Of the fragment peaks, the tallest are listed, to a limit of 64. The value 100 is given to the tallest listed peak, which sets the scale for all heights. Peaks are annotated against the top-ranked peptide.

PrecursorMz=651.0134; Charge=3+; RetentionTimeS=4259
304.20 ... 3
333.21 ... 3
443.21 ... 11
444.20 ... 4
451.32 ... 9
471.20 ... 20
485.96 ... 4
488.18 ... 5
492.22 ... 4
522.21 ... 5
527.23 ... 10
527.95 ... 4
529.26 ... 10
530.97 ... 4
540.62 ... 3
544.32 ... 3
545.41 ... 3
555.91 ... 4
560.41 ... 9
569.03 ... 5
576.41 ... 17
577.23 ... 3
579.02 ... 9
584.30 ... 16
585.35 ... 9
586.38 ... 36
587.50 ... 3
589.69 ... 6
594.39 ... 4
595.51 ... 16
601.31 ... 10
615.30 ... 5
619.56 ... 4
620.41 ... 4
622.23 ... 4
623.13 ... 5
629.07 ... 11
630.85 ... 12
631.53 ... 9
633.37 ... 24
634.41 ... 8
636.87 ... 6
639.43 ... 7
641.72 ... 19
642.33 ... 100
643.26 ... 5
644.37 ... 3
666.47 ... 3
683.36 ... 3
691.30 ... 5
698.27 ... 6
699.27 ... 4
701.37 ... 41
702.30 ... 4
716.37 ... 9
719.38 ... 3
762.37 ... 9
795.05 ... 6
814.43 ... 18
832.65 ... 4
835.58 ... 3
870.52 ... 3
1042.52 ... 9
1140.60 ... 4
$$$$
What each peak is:
492.22 y4
620.41 y5
691.30 y6
762.37 y7
701.37 b4
832.65 b5
530.97 b7++
595.51 b8++
630.85 b9++
666.47 b10++
795.05 b12++
814.43 b5-H2O
1042.52 b7-H2O
586.38 b8-H2O++
560.41 y10++ or a3
702.30 b4 iso1
Best candidate: (+304.21)-LIGLMNNEAAQESTR
Assignment confidence: 0.90
Elemental formula: C75[13C]7H140N22[15N]2O28S
Monoisotopic mass: 1950.0165 Da
Share of listed intensity explained: 30%
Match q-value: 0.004
Neutral mass: 1950.018 Da

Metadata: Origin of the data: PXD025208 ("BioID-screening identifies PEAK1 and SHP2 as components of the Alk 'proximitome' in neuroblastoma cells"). Species of origin: Homo sapiens. Experimental condition: strain: neuroblastoma cell line expressing inducible ALK-BirA*; material: cells; extract: streptavidin pull-down of biotinylated proteins. Proteolytic enzyme: trypsin. Instrument used: Orbitrap Fusion Lumos. Fragmentation used: CID. MS2 resolution: low (0.5 m/z tolerance).